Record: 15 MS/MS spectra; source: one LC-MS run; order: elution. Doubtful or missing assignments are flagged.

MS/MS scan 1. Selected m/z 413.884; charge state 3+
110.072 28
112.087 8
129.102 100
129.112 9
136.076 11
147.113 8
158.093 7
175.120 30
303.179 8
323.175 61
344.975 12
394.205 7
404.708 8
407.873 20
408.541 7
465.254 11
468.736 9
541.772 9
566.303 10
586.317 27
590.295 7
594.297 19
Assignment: RGPPGEGREQR as its M+1 isotope (prob. 99%)
Ion assignments: {"112.087": "immonium R-17", "129.112": "a(1)", "158.093": "y(1)-17", "175.120": "y(1)", "303.179": "y(2)", "323.175": "y(5)(2+)", "407.873": "precursor-17(3+)", "465.254": "b(5)", "468.736": "b(9)(2+)", "541.772": "y(10)(2+)", "566.303": "a(6)", "594.297": "b(6)"}

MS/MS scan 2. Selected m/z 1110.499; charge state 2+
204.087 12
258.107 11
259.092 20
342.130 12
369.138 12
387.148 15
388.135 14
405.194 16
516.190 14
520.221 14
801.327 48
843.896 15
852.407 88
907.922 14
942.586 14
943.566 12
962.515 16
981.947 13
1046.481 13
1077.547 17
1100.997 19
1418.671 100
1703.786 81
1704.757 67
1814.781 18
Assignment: GAEEEPSTPEDDKSKVDEEK as its M+1 isotope (prob. 90%)
Ion assignments: {"258.107": "b(3)", "259.092": "int EE", "342.130": "int PED", "369.138": "b(4)-18", "387.148": "b(4)", "388.135": "int EEE", "405.194": "y(3)", "516.190": "b(5)", "520.221": "y(4)", "801.327": "b(8)", "843.896": "y(15)-17(2+)", "852.407": "y(15)(2+)", "907.922": "y(16)-18(2+)", "962.515": "y(8)", "1077.547": "y(9)", "1100.997": "precursor-18(2+)", "1418.671": "y(12)", "1703.786": "y(15)", "1814.781": "b(17)"}

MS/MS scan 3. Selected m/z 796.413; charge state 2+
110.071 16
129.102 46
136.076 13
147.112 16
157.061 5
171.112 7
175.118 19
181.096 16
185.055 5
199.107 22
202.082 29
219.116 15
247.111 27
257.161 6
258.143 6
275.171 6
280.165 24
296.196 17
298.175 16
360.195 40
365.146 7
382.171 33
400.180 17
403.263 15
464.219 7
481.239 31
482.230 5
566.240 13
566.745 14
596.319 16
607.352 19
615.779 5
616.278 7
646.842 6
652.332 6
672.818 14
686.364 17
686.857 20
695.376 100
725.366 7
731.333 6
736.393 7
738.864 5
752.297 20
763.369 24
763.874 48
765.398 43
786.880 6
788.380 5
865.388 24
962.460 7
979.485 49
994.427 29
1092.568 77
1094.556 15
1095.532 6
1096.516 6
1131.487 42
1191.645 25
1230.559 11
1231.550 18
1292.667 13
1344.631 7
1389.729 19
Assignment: SNPTVINEEGFKQK as its M+1 isotope (prob. 99%)
Ion assignments: {"129.102": "y(1)-18", "147.112": "y(1)", "171.112": "int PT-28", "181.096": "int PT-18", "185.055": "b(2)-17", "199.107": "int PT", "202.082": "b(2)", "257.161": "y(2)-18", "258.143": "y(2)-17", "275.171": "y(2)", "280.165": "int PTV-18", "298.175": "int PTV", "382.171": "b(4)-18", "400.180": "b(4)", "403.263": "y(3)", "481.239": "b(5)-18", "482.230": "b(5)-17", "596.319": "y(10)(2+)", "607.352": "y(5)", "646.842": "y(11)(2+)", "686.364": "y(12)-18(2+)", "686.857": "y(12)-17(2+)", "695.376": "y(12)(2+)", "736.393": "y(6)", "962.460": "y(8)-17", "979.485": "y(8)", "1092.568": "y(9)", "1191.645": "y(10)", "1292.667": "y(11)", "1389.729": "y(12)"}

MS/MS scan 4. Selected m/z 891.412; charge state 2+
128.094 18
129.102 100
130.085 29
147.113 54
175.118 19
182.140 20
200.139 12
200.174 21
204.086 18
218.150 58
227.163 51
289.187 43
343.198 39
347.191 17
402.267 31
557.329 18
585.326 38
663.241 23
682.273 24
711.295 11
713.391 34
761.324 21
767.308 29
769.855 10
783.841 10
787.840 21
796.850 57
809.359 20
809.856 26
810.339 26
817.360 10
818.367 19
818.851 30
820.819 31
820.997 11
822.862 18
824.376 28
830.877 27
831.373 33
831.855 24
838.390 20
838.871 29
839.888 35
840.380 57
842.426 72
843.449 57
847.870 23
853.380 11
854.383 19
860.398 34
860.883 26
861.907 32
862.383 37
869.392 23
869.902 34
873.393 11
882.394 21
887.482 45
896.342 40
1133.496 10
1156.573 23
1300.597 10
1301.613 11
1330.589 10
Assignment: KVDEIQEPAESTLAAK with an iron(III) ion in place of three protons (+52.911 Da) (unlocalised) (prob. 90%)
Ion assignments: {"129.102": "y(1)-18", "130.085": "y(1)-17", "147.113": "y(1)", "200.139": "y(2)-18", "200.174": "a(2)", "218.150": "y(2)", "289.187": "y(3)", "343.198": "b(3)", "402.267": "y(4)", "557.329": "a(5)", "585.326": "b(5)", "809.359": "b(15)-18(2+)", "809.856": "b(15)-18(2+)+i", "818.851": "y(15)-17(2+)", "887.482": "y(9)"}

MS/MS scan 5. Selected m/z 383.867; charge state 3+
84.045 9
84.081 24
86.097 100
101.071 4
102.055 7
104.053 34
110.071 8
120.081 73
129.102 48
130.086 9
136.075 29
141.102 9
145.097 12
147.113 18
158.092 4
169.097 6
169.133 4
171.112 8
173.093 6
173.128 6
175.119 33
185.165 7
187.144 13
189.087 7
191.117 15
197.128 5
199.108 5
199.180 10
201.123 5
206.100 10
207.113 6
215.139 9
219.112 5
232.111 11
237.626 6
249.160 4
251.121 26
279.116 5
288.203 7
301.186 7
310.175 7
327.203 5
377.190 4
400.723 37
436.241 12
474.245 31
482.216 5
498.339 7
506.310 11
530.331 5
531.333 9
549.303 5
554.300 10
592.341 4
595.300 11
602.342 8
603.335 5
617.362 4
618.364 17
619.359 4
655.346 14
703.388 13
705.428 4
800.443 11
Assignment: MFAPTKPW(ox)R (prob. 75%)
Ion assignments: {"84.081": "immonium K-17", "104.053": "immonium M", "120.081": "immonium F", "158.092": "y(1)-17", "175.119": "y(1)", "237.626": "y(3)(2+)", "251.121": "a(2)", "279.116": "b(2)", "327.203": "int PTK", "377.190": "y(2)", "400.723": "y(6)(2+)", "436.241": "y(7)(2+)", "474.245": "y(3)", "602.342": "y(4)", "703.388": "y(5)", "800.443": "y(6)"}

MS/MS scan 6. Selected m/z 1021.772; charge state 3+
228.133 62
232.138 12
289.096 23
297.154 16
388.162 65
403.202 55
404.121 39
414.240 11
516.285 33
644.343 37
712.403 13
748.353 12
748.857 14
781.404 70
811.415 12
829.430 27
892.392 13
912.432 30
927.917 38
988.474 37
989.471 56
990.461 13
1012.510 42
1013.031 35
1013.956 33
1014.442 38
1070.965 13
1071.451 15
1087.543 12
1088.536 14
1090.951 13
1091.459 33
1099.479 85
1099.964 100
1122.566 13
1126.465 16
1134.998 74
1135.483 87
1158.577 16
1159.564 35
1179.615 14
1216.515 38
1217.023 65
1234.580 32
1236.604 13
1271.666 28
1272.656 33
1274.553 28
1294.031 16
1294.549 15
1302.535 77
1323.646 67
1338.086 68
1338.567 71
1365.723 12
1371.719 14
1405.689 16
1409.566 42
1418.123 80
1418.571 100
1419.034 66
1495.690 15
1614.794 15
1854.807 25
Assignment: NIC(cam)AGDYAGNGDAC(cam)QGDSGGPLMHQLGNGR as its M+1 isotope (prob. 70%); else NIC(cam)AGDYAGN(deam)GDAC(cam)QGDSGGPLMHQLGNGR (prob. 25%)
A deamidated peptide is hard to tell from a heavier isotope of the unmodified one.
Ion assignments under the best match: {"228.133": "b(2)", "232.138": "y(2)", "289.096": "int C(cam)Q", "388.162": "b(3)", "403.202": "y(4)", "404.121": "int C(cam)AGD", "516.285": "y(5)", "644.343": "y(6)", "748.353": "y(15)(2+)", "748.857": "y(15)(2+)+i", "781.404": "y(7)", "892.392": "y(17)(2+)", "912.432": "y(8)", "927.917": "y(18)(2+)", "1013.956": "y(20)(2+)", "1070.965": "y(21)(2+)", "1090.951": "y(22)-17(2+)", "1091.459": "y(22)-17(2+)+i", "1099.479": "y(22)(2+)", "1122.566": "y(10)", "1126.465": "y(23)-17(2+)", "1134.998": "y(23)(2+)", "1179.615": "y(11)", "1216.515": "y(24)(2+)", "1217.023": "y(24)(2+)+i", "1236.604": "y(12)", "1294.031": "y(26)-17(2+)", "1302.535": "y(26)(2+)", "1323.646": "y(13)", "1338.086": "y(27)(2+)", "1409.566": "y(28)-17(2+)", "1495.690": "y(15)", "1854.807": "y(18)"}

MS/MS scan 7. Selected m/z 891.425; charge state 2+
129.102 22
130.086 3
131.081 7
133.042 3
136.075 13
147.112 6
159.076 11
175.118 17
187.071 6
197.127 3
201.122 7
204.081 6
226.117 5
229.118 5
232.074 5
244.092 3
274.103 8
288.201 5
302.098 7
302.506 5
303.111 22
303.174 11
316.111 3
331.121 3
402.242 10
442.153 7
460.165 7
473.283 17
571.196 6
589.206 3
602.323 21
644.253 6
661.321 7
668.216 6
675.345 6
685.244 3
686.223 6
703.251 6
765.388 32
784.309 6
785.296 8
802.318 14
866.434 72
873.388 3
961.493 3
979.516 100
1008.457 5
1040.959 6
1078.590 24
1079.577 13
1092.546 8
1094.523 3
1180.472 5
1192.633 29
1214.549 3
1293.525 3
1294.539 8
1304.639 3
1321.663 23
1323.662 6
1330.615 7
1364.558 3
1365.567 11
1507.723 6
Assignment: SADGEENVLTYEAVQR as its M+1 isotope (prob. 99%)
Ion assignments: {"131.081": "a(2)", "136.075": "immonium Y", "159.076": "b(2)", "175.118": "y(1)", "187.071": "int AD", "244.092": "int EN", "274.103": "b(3)", "302.098": "int DGE", "303.174": "y(2)", "316.111": "int GEE", "331.121": "b(4)", "402.242": "y(3)", "442.153": "b(5)-18", "460.165": "b(5)", "473.283": "y(4)", "571.196": "b(6)-18", "589.206": "b(6)", "602.323": "y(5)", "685.244": "b(7)-18", "686.223": "b(7)-17", "703.251": "b(7)", "765.388": "y(6)", "784.309": "b(8)-18", "785.296": "b(8)-17", "802.318": "b(8)", "866.434": "y(7)", "961.493": "y(8)-18", "979.516": "y(8)", "1078.590": "y(9)", "1192.633": "y(10)", "1304.639": "y(11)-17", "1321.663": "y(11)", "1507.723": "y(13)"}

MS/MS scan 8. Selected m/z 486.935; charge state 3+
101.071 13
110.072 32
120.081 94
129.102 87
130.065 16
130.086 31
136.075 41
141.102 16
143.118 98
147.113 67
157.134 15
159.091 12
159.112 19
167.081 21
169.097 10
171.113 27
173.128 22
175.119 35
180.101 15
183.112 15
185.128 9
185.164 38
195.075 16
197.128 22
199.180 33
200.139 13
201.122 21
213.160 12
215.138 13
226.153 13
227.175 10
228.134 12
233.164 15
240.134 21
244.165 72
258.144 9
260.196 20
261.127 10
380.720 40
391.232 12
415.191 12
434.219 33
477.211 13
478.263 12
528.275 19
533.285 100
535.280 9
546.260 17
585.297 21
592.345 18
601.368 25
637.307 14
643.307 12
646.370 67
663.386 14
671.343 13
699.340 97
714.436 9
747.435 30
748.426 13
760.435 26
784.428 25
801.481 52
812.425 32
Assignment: REELGNILVQMR as its M+1 isotope (prob. 99%)
Ion assignments: {"101.071": "immonium Q", "175.119": "y(1)", "415.191": "b(3)", "434.219": "y(3)", "528.275": "b(4)", "533.285": "y(4)", "585.297": "b(5)", "646.370": "y(5)", "671.343": "a(6)", "699.340": "b(6)", "784.428": "a(7)", "812.425": "b(7)"}

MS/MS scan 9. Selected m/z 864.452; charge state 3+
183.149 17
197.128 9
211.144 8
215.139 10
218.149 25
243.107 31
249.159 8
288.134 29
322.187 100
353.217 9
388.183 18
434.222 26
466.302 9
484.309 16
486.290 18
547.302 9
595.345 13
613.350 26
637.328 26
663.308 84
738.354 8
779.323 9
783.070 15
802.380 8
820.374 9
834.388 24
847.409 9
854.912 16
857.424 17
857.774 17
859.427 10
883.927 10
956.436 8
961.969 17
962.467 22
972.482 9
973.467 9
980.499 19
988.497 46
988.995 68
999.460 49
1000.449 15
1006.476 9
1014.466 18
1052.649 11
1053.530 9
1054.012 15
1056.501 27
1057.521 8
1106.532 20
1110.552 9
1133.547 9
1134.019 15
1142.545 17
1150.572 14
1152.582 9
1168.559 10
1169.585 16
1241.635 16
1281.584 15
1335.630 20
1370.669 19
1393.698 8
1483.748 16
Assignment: EIKLEPISATN(deam)GGQGYHFVISEAK as its M+2 isotope (prob. 55%); else EIKLEPISATNGGQGYHFVISEAK as its M+3 isotope (prob. 30%)
A deamidated peptide is hard to tell from a heavier isotope of the unmodified one.
Ion assignments under the best match: {"215.139": "a(2)", "218.149": "y(2)", "243.107": "int GGQ", "353.217": "b(3)-18", "434.222": "y(4)", "466.302": "b(4)-18", "484.309": "b(4)", "547.302": "y(5)", "595.345": "b(5)-18", "613.350": "b(5)", "783.070": "y(22)(3+)", "857.774": "precursor-18(3+)", "883.927": "y(17)(2+)", "972.482": "b(18)(2+)", "988.995": "y(19)(2+)", "1053.530": "y(20)(2+)", "1133.547": "y(10)-17", "1150.572": "y(10)"}

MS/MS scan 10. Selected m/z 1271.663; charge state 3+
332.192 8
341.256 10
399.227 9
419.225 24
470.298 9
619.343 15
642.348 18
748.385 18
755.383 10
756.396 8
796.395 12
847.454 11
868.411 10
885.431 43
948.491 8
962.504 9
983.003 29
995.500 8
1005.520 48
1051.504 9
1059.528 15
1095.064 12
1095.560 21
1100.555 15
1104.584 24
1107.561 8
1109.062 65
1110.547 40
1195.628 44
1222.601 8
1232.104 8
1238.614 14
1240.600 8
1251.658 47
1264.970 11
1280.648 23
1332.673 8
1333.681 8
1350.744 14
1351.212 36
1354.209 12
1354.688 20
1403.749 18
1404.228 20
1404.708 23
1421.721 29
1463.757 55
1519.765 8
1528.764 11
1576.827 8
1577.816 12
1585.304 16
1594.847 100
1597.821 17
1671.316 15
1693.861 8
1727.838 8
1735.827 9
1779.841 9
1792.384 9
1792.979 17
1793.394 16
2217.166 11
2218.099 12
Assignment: VKIEGDNEPQPTIPREEGQVPFVFVGTVESISNAK as its M+2 isotope (prob. 99%)
Ion assignments: {"332.192": "y(3)", "341.256": "b(3)", "419.225": "y(4)", "470.298": "b(4)", "619.343": "y(6)", "642.348": "b(6)", "748.385": "y(7)", "756.396": "b(7)", "847.454": "y(8)", "868.411": "b(8)-17", "885.431": "b(8)", "948.491": "y(9)", "995.500": "b(18)(2+)", "1005.520": "y(10)", "1059.528": "b(19)(2+)", "1100.555": "b(20)-17(2+)", "1104.584": "y(11)", "1109.062": "b(20)(2+)", "1110.547": "b(10)", "1195.628": "y(22)(2+)", "1222.601": "b(22)-17(2+)", "1251.658": "y(12)", "1264.970": "precursor-18(3+)", "1280.648": "b(23)(2+)", "1333.681": "y(13)-17", "1350.744": "y(13)", "1351.212": "y(25)(2+)", "1354.209": "b(24)(2+)", "1403.749": "b(25)(2+)", "1404.708": "b(13)-17", "1421.721": "b(13)", "1463.757": "y(27)(2+)", "1519.765": "y(28)-17(2+)", "1576.827": "y(15)-18", "1577.816": "y(15)-17", "1585.304": "y(29)(2+)", "1594.847": "y(15)", "1671.316": "y(31)(2+)", "1735.827": "y(32)(2+)", "1792.384": "y(33)(2+)"}

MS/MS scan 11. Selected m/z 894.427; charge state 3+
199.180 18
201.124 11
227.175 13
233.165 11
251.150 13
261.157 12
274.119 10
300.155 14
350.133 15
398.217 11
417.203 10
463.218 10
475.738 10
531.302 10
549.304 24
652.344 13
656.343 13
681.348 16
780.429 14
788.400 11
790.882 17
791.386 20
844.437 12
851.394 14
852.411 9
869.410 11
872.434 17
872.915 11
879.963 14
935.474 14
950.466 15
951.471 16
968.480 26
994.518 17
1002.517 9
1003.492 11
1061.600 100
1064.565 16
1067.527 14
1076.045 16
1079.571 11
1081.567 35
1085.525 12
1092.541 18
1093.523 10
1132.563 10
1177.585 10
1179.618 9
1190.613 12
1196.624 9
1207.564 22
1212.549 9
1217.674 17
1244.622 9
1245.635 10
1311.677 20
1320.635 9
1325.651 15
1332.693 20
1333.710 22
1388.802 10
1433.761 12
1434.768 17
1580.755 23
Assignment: SSLDAYLADYPYLDGYTASHLDTK as its M+2 isotope (prob. 60%)
Ion assignments: {"790.882": "y(14)(2+)", "791.386": "y(14)(2+)+i", "872.434": "y(8)", "1092.541": "y(10)", "1207.564": "y(11)", "1320.635": "y(12)", "1580.755": "y(14)"}

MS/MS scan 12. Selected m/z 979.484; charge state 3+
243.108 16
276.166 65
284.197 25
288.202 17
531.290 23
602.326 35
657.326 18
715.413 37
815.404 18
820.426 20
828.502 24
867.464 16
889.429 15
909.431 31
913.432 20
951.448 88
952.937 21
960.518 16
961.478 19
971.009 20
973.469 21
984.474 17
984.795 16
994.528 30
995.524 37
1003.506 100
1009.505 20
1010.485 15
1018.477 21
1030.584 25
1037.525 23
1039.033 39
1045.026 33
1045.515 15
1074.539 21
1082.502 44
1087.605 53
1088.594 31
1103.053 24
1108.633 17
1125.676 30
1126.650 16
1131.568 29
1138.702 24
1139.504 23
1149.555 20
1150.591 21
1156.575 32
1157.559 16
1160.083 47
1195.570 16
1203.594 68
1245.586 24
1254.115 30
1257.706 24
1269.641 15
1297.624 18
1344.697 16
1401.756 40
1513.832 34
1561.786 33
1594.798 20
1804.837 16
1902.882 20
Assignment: VGANSTSGGGAAPASGVSEDILKEFSEEIR as its M+1 isotope (prob. 95%)
Ion assignments: {"243.108": "int GAN", "288.202": "y(2)", "909.431": "y(7)", "973.469": "precursor-17(3+)", "1003.506": "y(18)(2+)", "1037.525": "y(8)", "1039.033": "y(19)(2+)", "1074.539": "y(20)(2+)", "1103.053": "y(21)(2+)", "1131.568": "y(22)(2+)", "1150.591": "y(9)", "1160.083": "y(23)(2+)", "1195.570": "b(26)(2+)", "1203.594": "y(24)(2+)", "1245.586": "y(25)-17(2+)", "1254.115": "y(25)(2+)", "1297.624": "y(26)(2+)", "1594.798": "y(13)"}

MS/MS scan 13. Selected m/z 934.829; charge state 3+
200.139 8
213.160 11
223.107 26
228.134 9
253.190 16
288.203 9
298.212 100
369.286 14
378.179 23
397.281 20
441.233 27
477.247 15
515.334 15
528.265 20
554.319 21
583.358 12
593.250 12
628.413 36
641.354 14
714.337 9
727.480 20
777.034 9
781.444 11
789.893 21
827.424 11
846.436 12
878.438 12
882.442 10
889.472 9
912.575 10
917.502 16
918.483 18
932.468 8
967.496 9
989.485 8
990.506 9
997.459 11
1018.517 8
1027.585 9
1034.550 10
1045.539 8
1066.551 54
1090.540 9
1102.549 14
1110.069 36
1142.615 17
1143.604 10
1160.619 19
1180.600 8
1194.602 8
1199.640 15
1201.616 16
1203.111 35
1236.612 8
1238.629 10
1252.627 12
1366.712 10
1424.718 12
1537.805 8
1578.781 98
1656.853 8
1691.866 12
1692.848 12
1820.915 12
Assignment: ALLVWSPTIEIPDQKLDEYIVC(cam)AK as its M+1 isotope (prob. 99%)
Ion assignments: {"200.139": "y(2)-18", "213.160": "int LV", "298.212": "b(3)", "369.286": "a(4)", "378.179": "y(3)", "397.281": "b(4)", "441.233": "int PTIE", "477.247": "y(4)", "554.319": "int PTIEI", "583.358": "b(5)", "789.893": "y(13)(2+)", "846.436": "y(14)(2+)", "882.442": "y(7)", "967.496": "y(16)(2+)", "997.459": "y(8)", "1066.551": "y(18)(2+)", "1110.069": "y(19)(2+)", "1194.602": "y(20)-17(2+)", "1203.111": "y(20)(2+)", "1238.629": "y(10)", "1252.627": "y(21)(2+)", "1366.712": "y(11)", "1578.781": "y(13)", "1691.866": "y(14)", "1820.915": "y(15)"}

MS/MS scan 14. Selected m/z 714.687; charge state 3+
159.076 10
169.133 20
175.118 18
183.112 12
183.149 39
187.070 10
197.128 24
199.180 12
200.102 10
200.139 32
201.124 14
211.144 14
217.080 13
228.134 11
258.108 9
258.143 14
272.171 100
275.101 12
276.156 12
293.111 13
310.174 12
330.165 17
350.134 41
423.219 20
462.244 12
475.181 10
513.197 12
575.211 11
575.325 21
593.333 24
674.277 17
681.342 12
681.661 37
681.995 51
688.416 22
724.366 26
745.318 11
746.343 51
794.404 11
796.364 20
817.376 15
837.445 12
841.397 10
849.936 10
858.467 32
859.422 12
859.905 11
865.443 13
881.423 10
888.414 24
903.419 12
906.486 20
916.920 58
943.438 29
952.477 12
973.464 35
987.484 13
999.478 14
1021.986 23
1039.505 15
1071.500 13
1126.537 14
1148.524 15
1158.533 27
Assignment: VPIDQQEALSSDLMGIFEK with a sodium ion in place of a proton (+21.982 Da); the site is not settled (prob. 90%)
Ion assignments: {"169.133": "a(2)", "197.128": "b(2)", "258.143": "y(2)-18", "276.156": "y(2)", "423.219": "y(3)", "575.325": "y(5)-18", "593.333": "y(5)", "681.661": "y(18)(3+)", "681.995": "y(18)(3+)+i", "724.366": "y(6)", "837.445": "y(7)", "859.422": "y(15)(2+)", "903.419": "b(8)", "916.920": "y(16)(2+)", "952.477": "y(8)", "973.464": "y(17)(2+)", "999.478": "b(9)-17", "1021.986": "y(18)(2+)", "1039.505": "y(9)", "1126.537": "y(10)"}

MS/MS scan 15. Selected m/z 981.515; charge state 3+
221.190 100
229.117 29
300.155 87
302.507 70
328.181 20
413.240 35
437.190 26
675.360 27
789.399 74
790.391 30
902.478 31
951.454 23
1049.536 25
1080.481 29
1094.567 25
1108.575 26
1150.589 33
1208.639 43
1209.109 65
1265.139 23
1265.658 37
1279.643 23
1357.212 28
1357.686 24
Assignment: EVALLTQ(deam)IFLGAKDYETFLNTAAWAR (prob. 50%)
Ion assignments: {"229.117": "b(2)", "300.155": "b(3)", "413.240": "b(4)", "675.360": "y(6)", "789.399": "y(7)", "902.478": "y(8)", "1049.536": "y(9)", "1150.589": "y(10)", "1209.109": "y(21)(2+)", "1265.658": "y(22)(2+)", "1279.643": "y(11)", "1357.686": "y(24)(2+)"}

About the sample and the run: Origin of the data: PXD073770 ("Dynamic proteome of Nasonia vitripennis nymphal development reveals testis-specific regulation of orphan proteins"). The sample comes from Nasonia vitripennis. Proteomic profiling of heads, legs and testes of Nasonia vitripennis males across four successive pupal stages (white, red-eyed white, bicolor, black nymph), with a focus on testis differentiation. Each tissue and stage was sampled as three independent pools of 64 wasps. Peptides were generated by digestion with trypsin. Acquired on Q Exactive HF.